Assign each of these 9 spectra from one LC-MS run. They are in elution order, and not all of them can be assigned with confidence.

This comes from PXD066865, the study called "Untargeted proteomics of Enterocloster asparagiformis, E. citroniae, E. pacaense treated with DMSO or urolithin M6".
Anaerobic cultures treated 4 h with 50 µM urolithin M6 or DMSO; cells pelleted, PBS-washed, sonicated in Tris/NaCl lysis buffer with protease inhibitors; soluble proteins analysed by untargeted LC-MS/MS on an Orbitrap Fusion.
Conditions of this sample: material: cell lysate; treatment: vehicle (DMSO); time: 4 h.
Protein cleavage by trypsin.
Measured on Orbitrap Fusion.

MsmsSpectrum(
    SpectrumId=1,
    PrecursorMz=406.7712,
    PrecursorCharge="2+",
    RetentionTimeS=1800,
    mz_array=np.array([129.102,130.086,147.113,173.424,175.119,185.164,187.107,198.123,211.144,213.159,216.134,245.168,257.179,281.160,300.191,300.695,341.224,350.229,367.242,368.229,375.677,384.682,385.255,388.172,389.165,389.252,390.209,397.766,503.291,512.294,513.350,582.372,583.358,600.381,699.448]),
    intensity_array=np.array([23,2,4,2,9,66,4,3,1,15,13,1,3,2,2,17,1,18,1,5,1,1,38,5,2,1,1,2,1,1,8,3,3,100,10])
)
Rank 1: LVSKPLR
Confidence in the match: 99%
Not ruled out: none
Marked peaks:
y5	600.381
a2	185.164
y3	385.255
y6(2+)	350.229
y5(2+)	300.695
b2	213.159
internal-SK	216.134
y6	699.448
y1	175.119
y4	513.350
y3-NH3	368.229
internal-VS	187.107
y5-NH3	583.358
y5-H2O	582.372
internal-SK-H2O	198.123
y4(2+)	257.179
p-H2O(2+)	397.766
b3	300.191
y6-H2O(2+)	341.224
internal-PL	211.144
y3-H2O	367.242

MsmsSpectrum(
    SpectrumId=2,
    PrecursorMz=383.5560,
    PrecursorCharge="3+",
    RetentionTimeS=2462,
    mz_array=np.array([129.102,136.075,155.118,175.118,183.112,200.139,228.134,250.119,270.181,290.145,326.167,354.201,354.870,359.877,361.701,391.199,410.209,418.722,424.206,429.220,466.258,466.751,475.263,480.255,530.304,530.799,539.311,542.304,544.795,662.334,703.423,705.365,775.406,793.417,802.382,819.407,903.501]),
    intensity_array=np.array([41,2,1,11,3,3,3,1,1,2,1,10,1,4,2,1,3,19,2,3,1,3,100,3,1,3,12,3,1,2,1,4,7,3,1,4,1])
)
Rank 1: AKLNYLRDR
Confidence in the match: 99%
Not ruled out: none
Marked peaks:
y7(2+)	475.263
y6(2+)	418.722
y8(2+)	539.311
y1	175.118
y5-NH3	705.365
y8(3+)	359.877
y6-NH3	819.407
b2	200.139
internal-LN	228.134
y4-NH3	542.304
y3-NH3	429.220
y8-NH3(2+)	530.799
b2-NH3	183.112
y6-NH3(2+)	410.209
y7-NH3(2+)	466.751
y5(2+)	361.701
y2	290.145
immonium Y	136.075
y8-H2O(2+)	530.304
y7-H2O(2+)	466.258
internal-LNY	391.199

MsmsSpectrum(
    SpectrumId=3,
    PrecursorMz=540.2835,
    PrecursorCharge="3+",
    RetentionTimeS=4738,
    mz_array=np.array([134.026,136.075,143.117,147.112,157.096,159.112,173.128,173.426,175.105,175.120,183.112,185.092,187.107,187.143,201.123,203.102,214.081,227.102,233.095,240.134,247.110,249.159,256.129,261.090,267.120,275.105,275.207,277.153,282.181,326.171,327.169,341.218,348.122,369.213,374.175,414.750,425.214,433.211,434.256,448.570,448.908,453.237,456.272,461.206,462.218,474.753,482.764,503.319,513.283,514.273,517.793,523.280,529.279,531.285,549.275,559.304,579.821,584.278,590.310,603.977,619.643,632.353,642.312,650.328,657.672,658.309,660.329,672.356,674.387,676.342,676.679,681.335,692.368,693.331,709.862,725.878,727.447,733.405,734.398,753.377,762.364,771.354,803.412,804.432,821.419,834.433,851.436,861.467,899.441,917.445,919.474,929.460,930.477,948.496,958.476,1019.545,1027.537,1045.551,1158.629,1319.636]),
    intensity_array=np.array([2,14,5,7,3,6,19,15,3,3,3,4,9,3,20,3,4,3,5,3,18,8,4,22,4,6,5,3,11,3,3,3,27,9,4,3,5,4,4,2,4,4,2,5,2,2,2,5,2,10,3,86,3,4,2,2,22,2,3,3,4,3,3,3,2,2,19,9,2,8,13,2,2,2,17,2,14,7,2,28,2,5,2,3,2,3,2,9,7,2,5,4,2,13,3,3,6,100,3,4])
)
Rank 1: ISVC[+58.0055]IPSGATEVEKK
Confidence in the match: 90%
Not ruled out: none
Marked peaks:
y10	1045.551
y10(2+)	523.280
y14(2+)	753.377
internal-SVC[+58.0055]	348.122
internal-VC[+58.0055]	261.090
y11(2+)	579.821
b2	201.123
a2	173.128
y12(2+)	660.329
internal-C[+58.0055]I-CO	247.110
y13(2+)	709.862
y9	948.496
b3-H2O	282.181
y10-H2O(2+)	514.273
internal-SV	187.107
y8	861.467
y1	147.112
y6	733.405
y10-H2O	1027.537
internal-C[+58.0055]I	275.105
internal-SV-CO	159.112
internal-VC[+58.0055]-CO	233.095
b4	461.206
y4	503.319
y2	275.207
a4	433.211
internal-VC[+58.0055]I	374.175
y12	1319.636
internal-PS	185.092
y11	1158.629
b2-H2O	183.112
y5	632.353
internal-PS-CO	157.096
y7	804.432
y9(2+)	474.753
y9-H2O	930.477

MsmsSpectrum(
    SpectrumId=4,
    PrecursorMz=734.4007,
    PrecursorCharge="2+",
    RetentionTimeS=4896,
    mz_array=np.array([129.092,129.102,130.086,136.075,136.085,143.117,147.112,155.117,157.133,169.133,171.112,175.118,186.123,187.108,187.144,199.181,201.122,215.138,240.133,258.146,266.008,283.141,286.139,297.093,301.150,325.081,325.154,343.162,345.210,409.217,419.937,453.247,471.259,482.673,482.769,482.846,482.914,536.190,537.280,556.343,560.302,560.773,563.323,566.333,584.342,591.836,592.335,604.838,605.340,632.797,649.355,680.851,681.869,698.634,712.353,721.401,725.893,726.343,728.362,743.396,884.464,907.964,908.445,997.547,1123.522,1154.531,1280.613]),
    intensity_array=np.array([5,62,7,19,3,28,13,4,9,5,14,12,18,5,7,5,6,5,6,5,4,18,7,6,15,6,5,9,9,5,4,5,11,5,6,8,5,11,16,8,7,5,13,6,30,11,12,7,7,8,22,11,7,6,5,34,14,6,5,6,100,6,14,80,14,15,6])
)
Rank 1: GIDGKIYAIQYAR
Confidence in the match: 99%
Not ruled out: none
Marked peaks:
y7	884.464
y8	997.547
y6	721.401
b6	584.342
a2	143.117
y11(2+)	649.355
immonium Y	136.075
internal-GK	186.123
y4	537.280
internal-DGK	301.150
b2	171.112
p-NH3(2+)	725.893
y9(2+)	563.323
y1	175.118
y10(2+) 13C	592.335
y10(2+)	591.836
b5	471.259
b4	343.162
a6	556.343
b3	286.139
b6-H2O	566.333
y3	409.217
b4-H2O	325.154
b5-H2O	453.247
a3	258.146

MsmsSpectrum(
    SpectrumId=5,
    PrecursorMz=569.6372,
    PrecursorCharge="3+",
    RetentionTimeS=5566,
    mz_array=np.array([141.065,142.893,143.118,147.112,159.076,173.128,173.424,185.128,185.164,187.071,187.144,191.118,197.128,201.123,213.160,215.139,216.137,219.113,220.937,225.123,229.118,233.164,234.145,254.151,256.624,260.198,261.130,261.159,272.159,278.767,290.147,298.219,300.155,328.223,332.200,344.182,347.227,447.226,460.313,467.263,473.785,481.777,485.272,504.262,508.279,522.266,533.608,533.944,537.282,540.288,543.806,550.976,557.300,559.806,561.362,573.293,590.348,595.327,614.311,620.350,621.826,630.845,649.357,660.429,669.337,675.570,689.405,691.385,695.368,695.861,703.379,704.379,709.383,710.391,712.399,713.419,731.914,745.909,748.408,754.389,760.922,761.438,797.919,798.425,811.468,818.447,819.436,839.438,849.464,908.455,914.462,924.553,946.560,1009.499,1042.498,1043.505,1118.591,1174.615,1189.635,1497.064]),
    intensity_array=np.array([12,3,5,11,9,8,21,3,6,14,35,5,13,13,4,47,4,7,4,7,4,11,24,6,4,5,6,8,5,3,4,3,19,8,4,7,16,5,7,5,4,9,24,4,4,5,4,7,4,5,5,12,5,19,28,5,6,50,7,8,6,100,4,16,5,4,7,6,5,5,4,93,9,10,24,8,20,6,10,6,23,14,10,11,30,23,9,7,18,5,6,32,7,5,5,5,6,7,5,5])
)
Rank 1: ADIFAAGDKIDATAISK
Confidence in the match: 99%
Not ruled out: none
Marked peaks:
y13(2+)	630.845
y14(2+)	704.379
y12(2+)	595.327
y2	234.145
y8	818.447
y15(2+)	760.922
y11(2+)	559.806
b3	300.155
y3	347.227
b2	187.071
y4-NH3(2+)	201.123
y1	147.112
internal-IF-CO	233.164
a2	159.076
internal-IF	261.159
y9	946.560
internal-FA	219.113
y7-H2O(2+)	344.182
y13-H2O(2+)	621.826
y11	1118.591
y6	590.348
b4	447.226
y14-H2O(2+)	695.368
y12	1189.635
a3	272.159
y14-NH3(2+)	695.861
internal-FA-CO	191.118
internal-FAA	290.147
y9(2+)	473.785
internal-IFA	332.200
internal-DI	229.118
y2-H2O	216.137
internal-AI	185.128

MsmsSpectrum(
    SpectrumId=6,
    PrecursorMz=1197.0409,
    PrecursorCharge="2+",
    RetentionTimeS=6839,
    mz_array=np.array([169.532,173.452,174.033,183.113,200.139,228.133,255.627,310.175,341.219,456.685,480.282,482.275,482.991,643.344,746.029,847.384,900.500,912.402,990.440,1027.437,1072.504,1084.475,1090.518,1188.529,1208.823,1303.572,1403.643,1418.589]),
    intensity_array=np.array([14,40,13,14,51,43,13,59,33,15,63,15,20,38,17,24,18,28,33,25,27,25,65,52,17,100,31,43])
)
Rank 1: NLINDNYKDPTDC[+58.0055]WYGIYK
Confidence in the match: 90%
Not ruled out: none
Marked peaks:
y10	1303.572
b9	1090.518
y4	480.282
y2	310.175
p-NH3(2+)	1188.529
a2	200.139
y11	1418.589
b2	228.133
y5	643.344
b3	341.219
y7	990.440
b12	1403.643
y14(2+)	912.402
b9-H2O	1072.504
b7	847.384

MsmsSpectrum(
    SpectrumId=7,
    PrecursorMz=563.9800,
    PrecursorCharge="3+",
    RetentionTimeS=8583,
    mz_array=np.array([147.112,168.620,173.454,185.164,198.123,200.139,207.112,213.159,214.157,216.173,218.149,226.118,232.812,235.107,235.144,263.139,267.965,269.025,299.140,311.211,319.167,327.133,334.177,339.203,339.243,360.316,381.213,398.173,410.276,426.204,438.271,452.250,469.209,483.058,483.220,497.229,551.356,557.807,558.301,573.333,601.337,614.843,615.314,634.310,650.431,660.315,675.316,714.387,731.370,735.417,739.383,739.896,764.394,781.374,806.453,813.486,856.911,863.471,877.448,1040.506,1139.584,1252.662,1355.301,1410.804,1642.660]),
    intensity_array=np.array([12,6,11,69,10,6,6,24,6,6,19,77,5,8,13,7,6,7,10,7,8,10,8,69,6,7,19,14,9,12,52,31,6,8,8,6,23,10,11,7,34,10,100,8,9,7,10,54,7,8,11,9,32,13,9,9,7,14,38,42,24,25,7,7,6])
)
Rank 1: LVPQIVYYVYAYAK
Confidence in the match: 99%
Not ruled out: none
Marked peaks:
y5	615.314
internal-PQ	226.118
internal-PQI	339.203
a2	185.164
y6	714.387
b4	438.271
y8	1040.506
y7	877.448
internal-PQIVY	601.337
internal-PQIVYY	764.394
y4	452.250
y10	1252.662
y9	1139.584
b2	213.159
b5	551.356
y2	218.149
y3	381.213
internal-YAY	398.173
internal-VY-CO	235.144
y1	147.112
internal-VYY	426.204
p-NH3(3+)	558.301
y12(2+)	739.383
internal-PQ-CO	198.123
internal-YY	327.133
internal-YY-CO	299.140
a4	410.276
b6	650.431
b7	813.486
internal-YA	235.107
internal-VYA	334.177
internal-VY	263.139
internal-YAYA	469.209
y2-H2O	200.139
internal-YA-CO	207.112

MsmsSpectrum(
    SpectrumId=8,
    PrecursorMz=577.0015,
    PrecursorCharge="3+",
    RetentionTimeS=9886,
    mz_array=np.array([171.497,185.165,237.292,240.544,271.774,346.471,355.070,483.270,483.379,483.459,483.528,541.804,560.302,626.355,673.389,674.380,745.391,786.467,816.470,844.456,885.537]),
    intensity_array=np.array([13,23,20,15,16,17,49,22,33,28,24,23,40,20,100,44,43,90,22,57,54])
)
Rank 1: VGALFGEAVVILNDALK
Confidence in the match: 90%
Not ruled out: none
Marked peaks:
y6	673.389
y7	786.467
b9	844.456
y8	885.537
b8	745.391
y5	560.302

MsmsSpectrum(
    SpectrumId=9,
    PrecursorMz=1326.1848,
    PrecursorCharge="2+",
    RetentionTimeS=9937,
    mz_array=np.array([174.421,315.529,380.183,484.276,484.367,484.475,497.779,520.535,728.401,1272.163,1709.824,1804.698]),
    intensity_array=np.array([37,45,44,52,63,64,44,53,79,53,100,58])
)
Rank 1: LAEGLMLLTPFAADASDDLTVNFVK
Confidence in the match: 60%
Not ruled out: none of these 40%
Marked peaks:
y16	1709.824
b7	728.401
b5	484.276